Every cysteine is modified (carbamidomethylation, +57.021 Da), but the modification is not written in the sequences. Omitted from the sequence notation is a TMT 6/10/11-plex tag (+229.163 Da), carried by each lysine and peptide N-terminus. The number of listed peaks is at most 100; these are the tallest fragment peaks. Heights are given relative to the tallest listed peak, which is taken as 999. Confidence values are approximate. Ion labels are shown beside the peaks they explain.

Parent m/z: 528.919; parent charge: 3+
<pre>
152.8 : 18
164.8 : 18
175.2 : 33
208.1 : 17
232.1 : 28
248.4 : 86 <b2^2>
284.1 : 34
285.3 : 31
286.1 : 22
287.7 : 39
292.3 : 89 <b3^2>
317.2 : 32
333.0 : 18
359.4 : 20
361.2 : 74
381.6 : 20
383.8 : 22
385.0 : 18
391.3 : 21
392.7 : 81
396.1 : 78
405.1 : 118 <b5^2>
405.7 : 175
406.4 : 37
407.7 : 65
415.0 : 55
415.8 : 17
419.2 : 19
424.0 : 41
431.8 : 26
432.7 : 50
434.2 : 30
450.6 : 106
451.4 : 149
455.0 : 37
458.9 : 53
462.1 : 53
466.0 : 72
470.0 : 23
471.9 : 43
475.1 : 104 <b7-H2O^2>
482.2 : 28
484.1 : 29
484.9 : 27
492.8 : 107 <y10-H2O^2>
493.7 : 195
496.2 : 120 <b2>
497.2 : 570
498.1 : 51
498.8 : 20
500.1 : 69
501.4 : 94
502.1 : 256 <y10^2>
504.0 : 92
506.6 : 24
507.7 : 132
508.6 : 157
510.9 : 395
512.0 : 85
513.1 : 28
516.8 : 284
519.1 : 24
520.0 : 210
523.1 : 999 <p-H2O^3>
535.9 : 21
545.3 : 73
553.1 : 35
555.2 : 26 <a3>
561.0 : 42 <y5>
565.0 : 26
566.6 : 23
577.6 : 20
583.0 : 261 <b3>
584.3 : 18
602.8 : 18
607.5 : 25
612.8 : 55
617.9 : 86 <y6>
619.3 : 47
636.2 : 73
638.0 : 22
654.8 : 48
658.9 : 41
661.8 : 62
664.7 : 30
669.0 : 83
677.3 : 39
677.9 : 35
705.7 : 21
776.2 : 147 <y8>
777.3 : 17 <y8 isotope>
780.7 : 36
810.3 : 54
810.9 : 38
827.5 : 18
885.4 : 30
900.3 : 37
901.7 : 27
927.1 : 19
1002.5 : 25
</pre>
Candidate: EHSPEGTGEAEGR, 99%
Modifications: only the fixed ones | Calculated mass: 1583.7379 Da | Bonds covered: 5 of 12 | Protein match: Nucleolar 27S pre-rRNA processing Urb2/Npa2 C-terminal domain-containing protein (PAPYR_2978, A0ABQ8USQ2) | Species: Paratrimastix pyriformis | Observed mass: 1583.735 Da | Residues whose order the peaks leave open: E1-H2, P4-E5, G6-T7, E9-R13

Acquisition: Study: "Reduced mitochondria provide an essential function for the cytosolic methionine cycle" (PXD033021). Biological source: Paratrimastix pyriformis. Sample conditions: material: cells; tmt channels: differential centrifugation subcellular fractions (LOPIT). The enzyme used for digestion was trypsin. Precursors were fragmented using CID; instrument: Orbitrap Fusion. Low-resolution MS/MS; allow 0.5 m/z on fragment masses.